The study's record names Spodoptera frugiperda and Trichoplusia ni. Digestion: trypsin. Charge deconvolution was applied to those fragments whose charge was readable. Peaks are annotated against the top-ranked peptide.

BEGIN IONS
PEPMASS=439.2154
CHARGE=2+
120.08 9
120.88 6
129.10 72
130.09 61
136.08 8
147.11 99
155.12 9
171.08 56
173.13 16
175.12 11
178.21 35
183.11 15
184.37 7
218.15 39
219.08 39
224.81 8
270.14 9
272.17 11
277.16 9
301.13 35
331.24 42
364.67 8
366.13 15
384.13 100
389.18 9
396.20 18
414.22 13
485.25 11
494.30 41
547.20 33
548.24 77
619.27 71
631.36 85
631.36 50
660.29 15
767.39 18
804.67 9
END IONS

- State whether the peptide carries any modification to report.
  No, nothing to report.

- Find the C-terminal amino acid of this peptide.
  Lysine, written K.

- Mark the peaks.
  147.11  y1 +K
218.15  y2 +A
331.24  y3 +L
494.30  y4 +Y
631.36  y5 +H
384.13  b3 +DMH
547.20  b4 +Y
660.29  b5 +L
129.10  y1-18
130.09  y1-17
366.13  b3-18
219.08  a2
277.16  int YL
301.13  int HY
414.22  int HYL
485.25  int HYLA
136.08  Imm-Y

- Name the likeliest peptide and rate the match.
  DMHYLAK (confidence 98%)

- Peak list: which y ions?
  y1, y2, y3, y4 and y5.

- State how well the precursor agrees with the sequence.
  Theory gives m/z 439.2155; the error is then -0.1 ppm.